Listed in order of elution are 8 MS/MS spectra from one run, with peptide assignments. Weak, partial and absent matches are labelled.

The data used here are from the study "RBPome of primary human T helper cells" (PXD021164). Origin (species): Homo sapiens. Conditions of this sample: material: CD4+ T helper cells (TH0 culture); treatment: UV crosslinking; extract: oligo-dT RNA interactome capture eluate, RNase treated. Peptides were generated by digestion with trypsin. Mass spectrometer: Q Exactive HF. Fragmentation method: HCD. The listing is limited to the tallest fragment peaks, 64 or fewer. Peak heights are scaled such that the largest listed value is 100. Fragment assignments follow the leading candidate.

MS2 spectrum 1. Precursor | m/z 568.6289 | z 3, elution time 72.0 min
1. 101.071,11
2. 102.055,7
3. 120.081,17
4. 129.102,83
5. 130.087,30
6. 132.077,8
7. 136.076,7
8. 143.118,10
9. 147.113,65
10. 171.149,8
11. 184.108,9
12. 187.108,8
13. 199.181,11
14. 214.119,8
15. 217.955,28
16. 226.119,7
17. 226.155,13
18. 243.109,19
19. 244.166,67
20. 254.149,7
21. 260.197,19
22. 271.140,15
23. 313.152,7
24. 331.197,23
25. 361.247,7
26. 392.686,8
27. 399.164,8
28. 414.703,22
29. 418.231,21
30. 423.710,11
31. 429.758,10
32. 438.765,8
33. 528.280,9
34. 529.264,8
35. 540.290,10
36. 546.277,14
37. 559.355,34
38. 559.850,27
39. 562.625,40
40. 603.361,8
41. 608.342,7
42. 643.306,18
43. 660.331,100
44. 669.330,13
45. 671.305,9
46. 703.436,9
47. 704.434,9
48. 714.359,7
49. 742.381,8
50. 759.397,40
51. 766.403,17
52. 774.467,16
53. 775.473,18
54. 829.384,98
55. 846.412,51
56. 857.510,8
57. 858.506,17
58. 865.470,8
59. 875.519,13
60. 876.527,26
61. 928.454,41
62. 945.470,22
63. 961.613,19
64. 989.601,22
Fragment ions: 147.113 -> y1 +K; 244.166 -> y2 +P; 331.197 -> y3 +S; 418.231 -> y4 +S; 660.331 -> y6 +NQ; 759.397 -> y7 +V; 846.412 -> b6; 423.710 -> b6(2+); 129.102 -> y1-H2O; 130.087 -> y1-NH3; 226.155 -> y2-H2O; 528.280 -> y5-H2O; 529.264 -> y5-NH3; 643.306 -> y6-NH3; 714.359 -> b5-NH3; 829.384 -> b6-NH3; 414.703 -> b6-H2O(2+); 928.454 -> b7-NH3; 101.071 -> a1; 562.625 -> precursor-H2O(3+); 214.119 -> internal-VN; 243.109 -> internal-NQ; 120.081 -> Imm-F
Best candidate: QLRFE[Carbamidomethyl]DVVNQSSPK (possible); or [Carbamidomethyl]-QLRFEDVVNQSSPK (unlikely); or QLRFED[Carbamidomethyl]VVNQSSPK (unlikely)
The peaks do not settle the modification site.

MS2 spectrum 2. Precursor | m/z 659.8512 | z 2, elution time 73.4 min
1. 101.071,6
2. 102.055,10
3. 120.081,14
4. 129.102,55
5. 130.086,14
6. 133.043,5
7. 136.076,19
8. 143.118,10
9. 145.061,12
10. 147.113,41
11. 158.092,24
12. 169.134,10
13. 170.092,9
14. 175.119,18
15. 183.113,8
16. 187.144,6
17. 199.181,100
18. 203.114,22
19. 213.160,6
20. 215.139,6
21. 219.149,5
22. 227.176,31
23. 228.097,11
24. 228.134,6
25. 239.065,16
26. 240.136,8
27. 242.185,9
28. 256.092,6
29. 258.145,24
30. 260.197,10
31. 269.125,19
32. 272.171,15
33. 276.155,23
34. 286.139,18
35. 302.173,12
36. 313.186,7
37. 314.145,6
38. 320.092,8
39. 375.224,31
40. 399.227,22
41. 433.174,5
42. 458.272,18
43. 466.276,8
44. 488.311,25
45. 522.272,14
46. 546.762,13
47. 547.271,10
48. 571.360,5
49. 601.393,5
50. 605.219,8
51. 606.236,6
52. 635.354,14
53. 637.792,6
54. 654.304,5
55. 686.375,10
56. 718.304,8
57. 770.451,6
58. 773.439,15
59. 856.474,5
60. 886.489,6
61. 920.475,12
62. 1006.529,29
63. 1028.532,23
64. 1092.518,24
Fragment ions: 147.113 -> y1 +K; 276.155 -> y2 +E; 375.224 -> y3 +V; 488.311 -> y4 +I; 601.393 -> y5 +I; 773.439 -> y7 +DG; 920.475 -> y8 +M[Oxidation]; 1092.518 -> y9 +D[Carbamidomethyl]; 546.762 -> y9(2+); 227.176 -> b2 +LL; 399.227 -> b3 +D[Carbamidomethyl]; 718.304 -> b6 +M[Oxidation]DG; 129.102 -> y1-H2O; 130.086 -> y1-NH3; 258.145 -> y2-H2O; 856.474 -> y8-CH4SO; 1028.532 -> y9-CH4SO; 199.181 -> a2; 213.160 -> internal-IV; 286.139 -> internal-LD[Carbamidomethyl]; 320.092 -> internal-D[Carbamidomethyl]M[Oxidation]; 433.174 -> internal-LD[Carbamidomethyl]M[Oxidation]; 102.055 -> Imm-E
Best candidate: LLD[Carbamidomethyl]M[Oxidation]DGIIVEK (probable)

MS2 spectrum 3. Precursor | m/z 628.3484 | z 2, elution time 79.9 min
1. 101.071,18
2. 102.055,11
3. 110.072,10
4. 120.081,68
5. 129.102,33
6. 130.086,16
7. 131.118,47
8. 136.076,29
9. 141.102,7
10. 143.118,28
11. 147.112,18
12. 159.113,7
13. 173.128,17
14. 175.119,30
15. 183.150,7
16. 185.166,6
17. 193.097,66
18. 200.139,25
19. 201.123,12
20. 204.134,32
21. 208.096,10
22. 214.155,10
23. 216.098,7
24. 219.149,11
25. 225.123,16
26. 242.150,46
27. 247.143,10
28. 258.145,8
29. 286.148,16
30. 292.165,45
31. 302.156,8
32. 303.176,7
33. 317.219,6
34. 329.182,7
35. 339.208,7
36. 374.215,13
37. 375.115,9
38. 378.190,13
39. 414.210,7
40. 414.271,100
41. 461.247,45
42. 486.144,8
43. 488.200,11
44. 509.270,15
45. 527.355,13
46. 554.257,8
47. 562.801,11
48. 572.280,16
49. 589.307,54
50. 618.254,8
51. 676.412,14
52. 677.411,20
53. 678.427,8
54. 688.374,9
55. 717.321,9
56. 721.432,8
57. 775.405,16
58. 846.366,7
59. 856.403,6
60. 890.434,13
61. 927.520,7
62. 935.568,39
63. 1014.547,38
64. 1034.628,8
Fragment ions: 147.112 -> y1 +K; 204.134 -> y2 +G; 317.219 -> y3 +L; 414.271 -> y4 +P; 527.355 -> y5 +L; 927.520 -> y8 +D[Carbamidomethyl]DI; 1014.547 -> y9 +S; 242.150 -> b2 +LQ; 329.182 -> b3 +S; 129.102 -> y1-H2O; 130.086 -> y1-NH3; 562.801 -> y10-H2O(2+); 225.123 -> b2-NH3; 214.155 -> a2; 375.115 -> internal-SD[Carbamidomethyl]D; 488.200 -> internal-SD[Carbamidomethyl]DI; 101.071 -> Imm-Q
Best candidate: LQSD[Carbamidomethyl]DILPLGK (possible); or LQSDD[Carbamidomethyl]ILPLGK (unlikely)
The peaks do not settle the modification site.

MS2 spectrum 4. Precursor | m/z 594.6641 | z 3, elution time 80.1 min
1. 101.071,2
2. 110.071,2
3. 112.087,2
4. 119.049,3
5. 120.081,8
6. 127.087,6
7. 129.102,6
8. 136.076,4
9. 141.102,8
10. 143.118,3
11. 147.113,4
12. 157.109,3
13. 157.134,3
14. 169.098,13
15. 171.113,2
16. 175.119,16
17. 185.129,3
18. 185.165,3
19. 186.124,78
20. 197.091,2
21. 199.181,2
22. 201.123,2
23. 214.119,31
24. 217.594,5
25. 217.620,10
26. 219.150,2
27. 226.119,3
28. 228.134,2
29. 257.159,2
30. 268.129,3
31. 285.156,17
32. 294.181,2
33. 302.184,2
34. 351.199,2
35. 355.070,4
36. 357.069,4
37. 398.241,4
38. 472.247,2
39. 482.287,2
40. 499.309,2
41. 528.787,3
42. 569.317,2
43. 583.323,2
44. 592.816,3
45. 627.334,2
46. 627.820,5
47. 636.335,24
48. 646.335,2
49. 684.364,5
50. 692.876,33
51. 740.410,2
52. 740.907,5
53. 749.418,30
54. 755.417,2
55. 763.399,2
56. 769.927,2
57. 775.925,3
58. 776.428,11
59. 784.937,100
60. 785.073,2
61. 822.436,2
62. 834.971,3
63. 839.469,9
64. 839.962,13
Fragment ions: 175.119 -> y1 +R; 499.309 -> y4 +PAR; 472.247 -> y7(2+) +YH[Carbamidomethyl]S; 528.787 -> y8(2+) +L; 592.816 -> y9(2+) +Q; 636.335 -> y10(2+) +S; 692.876 -> y11(2+) +L; 749.418 -> y12(2+) +L; 784.937 -> y13(2+) +A; 214.119 -> b2 +NV; 285.156 -> b3 +A; 398.241 -> b4 +L; 157.109 -> y1-H2O; 482.287 -> y4-NH3; 569.317 -> y5-NH3; 763.399 -> y6-NH3; 627.334 -> y10-H2O(2+); 627.820 -> y10-NH3(2+); 684.364 -> y11-NH3(2+); 740.410 -> y12-H2O(2+); 740.907 -> y12-NH3(2+); 775.925 -> y13-H2O(2+); 776.428 -> y13-NH3(2+); 197.091 -> b2-NH3; 268.129 -> b3-NH3; 186.124 -> a2; 257.159 -> a3; 141.102 -> internal-PA-CO; 143.118 -> internal-VA-CO; 157.134 -> internal-AL-CO; 169.098 -> internal-PA; 171.113 -> internal-VA; 185.129 -> internal-AL; 201.123 -> internal-LS; 101.071 -> Imm-Q; 110.071 -> Imm-H; 112.087 -> Imm-R-NH3; 136.076 -> Imm-Y
Best candidate: NVALLSQLYH[Carbamidomethyl]SPARR (likely)

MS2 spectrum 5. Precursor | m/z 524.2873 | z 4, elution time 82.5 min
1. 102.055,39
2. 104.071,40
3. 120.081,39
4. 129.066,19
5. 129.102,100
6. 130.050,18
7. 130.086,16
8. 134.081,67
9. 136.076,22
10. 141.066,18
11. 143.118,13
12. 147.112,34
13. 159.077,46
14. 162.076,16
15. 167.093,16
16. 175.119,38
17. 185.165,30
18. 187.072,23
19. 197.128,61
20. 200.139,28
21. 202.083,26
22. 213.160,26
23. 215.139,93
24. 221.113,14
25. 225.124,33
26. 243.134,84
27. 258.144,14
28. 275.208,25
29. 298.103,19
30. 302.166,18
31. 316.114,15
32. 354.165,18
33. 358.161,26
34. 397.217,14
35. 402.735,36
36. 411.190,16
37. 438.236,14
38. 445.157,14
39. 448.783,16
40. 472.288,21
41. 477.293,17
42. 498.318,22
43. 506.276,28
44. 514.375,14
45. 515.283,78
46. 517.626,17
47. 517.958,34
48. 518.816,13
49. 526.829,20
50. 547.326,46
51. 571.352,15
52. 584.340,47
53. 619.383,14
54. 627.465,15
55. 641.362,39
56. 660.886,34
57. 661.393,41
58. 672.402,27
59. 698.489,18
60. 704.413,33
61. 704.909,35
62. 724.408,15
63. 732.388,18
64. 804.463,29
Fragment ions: 147.112 -> y1 +K; 275.208 -> y2 +K; 584.340 -> y5 +PPD; 448.783 -> y8(2+) +LAK; 498.318 -> y9(2+) +V; 619.383 -> y11(2+) +EI; 243.134 -> b2 +EI; 129.102 -> y1-H2O; 130.086 -> y1-NH3; 225.124 -> b2-H2O; 354.165 -> b3-H2O; 411.190 -> b4-H2O; 102.055 -> a1; 215.139 -> a2; 298.103 -> internal-EGE-H2O; 316.114 -> internal-EGE; 438.236 -> internal-KPPD
Best candidate: EIEGEE[Carbamidomethyl]IEIVLAKPPDKK (unlikely); or EIEGE[Carbamidomethyl]EIEIVLAKPPDKK (unlikely); or EIE[Carbamidomethyl]GEEIEIVLAKPPDKK (unlikely)
The peaks do not settle the modification site.

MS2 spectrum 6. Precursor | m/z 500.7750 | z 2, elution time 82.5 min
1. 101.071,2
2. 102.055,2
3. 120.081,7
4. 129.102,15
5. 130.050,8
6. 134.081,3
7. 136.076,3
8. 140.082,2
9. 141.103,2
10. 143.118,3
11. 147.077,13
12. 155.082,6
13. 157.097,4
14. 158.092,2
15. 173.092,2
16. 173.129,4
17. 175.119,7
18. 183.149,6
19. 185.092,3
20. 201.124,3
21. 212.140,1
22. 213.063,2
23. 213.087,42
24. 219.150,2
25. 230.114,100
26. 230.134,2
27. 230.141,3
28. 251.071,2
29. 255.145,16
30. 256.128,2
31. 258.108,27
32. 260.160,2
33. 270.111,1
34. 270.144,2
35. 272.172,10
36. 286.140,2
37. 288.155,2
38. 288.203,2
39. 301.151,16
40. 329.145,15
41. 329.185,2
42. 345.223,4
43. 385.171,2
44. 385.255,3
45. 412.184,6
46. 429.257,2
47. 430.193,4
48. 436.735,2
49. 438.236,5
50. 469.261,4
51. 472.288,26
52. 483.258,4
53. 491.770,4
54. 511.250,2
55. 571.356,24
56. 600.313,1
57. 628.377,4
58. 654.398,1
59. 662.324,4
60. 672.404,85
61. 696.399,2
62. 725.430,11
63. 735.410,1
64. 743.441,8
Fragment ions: 175.119 -> y1 +R; 472.288 -> y4 +IPS; 571.356 -> y5 +V; 672.404 -> y6 +T; 743.441 -> y7 +A; 258.108 -> b2 +[Carbamidomethyl]-AE; 329.145 -> b3 +A; 430.193 -> b4 +T; 158.092 -> y1-NH3; 654.398 -> y6-H2O; 725.430 -> y7-H2O; 412.184 -> b4-H2O; 511.250 -> b5-H2O; 101.071 -> a1; 230.114 -> a2; 301.151 -> a3; 491.770 -> precursor-H2O(2+); 155.082 -> internal-AT-H2O; 157.097 -> internal-PS-CO; 173.092 -> internal-AT; 173.129 -> internal-TV-CO; 185.092 -> internal-PS; 201.124 -> internal-TV; 102.055 -> Imm-E
Best candidate: [Carbamidomethyl]-AEATVIPSR (possible); or AE[Carbamidomethyl]ATVIPSR (unlikely)
The peaks do not settle the modification site.

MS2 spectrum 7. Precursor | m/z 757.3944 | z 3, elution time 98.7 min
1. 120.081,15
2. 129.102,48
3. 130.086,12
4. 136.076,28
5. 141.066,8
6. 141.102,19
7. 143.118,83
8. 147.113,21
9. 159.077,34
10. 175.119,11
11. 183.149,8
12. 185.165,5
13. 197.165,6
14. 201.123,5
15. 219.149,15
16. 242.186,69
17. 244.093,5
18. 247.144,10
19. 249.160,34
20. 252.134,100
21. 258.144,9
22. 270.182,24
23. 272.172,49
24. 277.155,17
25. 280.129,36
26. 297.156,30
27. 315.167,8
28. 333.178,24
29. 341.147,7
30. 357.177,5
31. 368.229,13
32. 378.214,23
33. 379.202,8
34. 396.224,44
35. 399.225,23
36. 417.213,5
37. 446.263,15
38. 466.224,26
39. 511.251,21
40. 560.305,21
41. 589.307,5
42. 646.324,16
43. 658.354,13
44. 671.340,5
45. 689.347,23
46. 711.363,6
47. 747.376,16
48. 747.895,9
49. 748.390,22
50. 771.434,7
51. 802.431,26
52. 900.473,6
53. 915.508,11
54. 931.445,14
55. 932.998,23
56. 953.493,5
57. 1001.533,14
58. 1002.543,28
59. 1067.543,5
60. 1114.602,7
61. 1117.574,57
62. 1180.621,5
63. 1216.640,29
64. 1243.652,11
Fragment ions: 175.119 -> y1 +R; 272.172 -> y2 +P; 671.340 -> y5 +NLD[Carbamidomethyl]; 932.998 -> y15(2+); 277.155 -> b2 +LY; 249.160 -> a2; 136.076 -> Imm-Y
Best candidate: LYEPDQLQELKIENLD[Carbamidomethyl]PR (unlikely)

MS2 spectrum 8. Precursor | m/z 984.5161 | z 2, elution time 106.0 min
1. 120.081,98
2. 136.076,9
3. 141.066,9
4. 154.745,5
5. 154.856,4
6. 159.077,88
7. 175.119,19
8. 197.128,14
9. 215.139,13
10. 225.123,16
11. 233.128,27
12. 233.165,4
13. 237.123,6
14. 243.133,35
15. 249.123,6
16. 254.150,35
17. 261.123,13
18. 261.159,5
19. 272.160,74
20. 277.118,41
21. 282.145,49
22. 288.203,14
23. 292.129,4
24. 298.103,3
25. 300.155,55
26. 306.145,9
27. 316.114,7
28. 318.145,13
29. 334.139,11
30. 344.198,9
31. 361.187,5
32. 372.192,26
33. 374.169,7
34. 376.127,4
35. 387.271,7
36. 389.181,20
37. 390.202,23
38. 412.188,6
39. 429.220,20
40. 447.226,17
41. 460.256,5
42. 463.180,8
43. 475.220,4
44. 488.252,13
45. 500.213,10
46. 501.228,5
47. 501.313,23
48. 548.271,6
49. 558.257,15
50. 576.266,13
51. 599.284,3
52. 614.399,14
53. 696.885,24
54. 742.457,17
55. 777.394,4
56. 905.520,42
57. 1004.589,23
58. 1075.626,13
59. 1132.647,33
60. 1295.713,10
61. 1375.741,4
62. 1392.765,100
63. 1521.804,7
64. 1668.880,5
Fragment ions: 175.119 -> y1 +R; 288.203 -> y2 +L; 387.271 -> y3 +V; 501.313 -> y4 +N; 614.399 -> y5 +I; 742.457 -> y6 +Q; 905.520 -> y7 +Y; 1004.589 -> y8 +V; 1075.626 -> y9 +A; 1132.647 -> y10 +G; 1295.713 -> y11 +Y; 1392.765 -> y12 +P; 696.885 -> y12(2+); 1521.804 -> y13 +E; 1668.880 -> y14 +F; 300.155 -> b2 +E[Carbamidomethyl]L; 447.226 -> b3 +F; 576.266 -> b4 +E; 1375.741 -> y12-NH3; 282.145 -> b2-H2O; 558.257 -> b4-H2O; 159.077 -> a1; 272.160 -> a2; 548.271 -> a4; 233.128 -> internal-PY-CO; 233.165 -> internal-LF-CO; 249.123 -> internal-FE-CO; 261.123 -> internal-PY; 261.159 -> internal-LF; 277.118 -> internal-FE; 292.129 -> internal-YQ; 318.145 -> internal-PYG; 372.192 -> internal-LFE-H2O; 374.169 -> internal-FEP; 389.181 -> internal-PYGA; 390.202 -> internal-LFE; 488.252 -> internal-PYGAV; 120.081 -> Imm-F; 136.076 -> Imm-Y
Best candidate: E[Carbamidomethyl]LFEPYGAVYQINVLR (possible); or [Carbamidomethyl]-ELFEPYGAVYQINVLR (unlikely)
The peaks do not settle the modification site.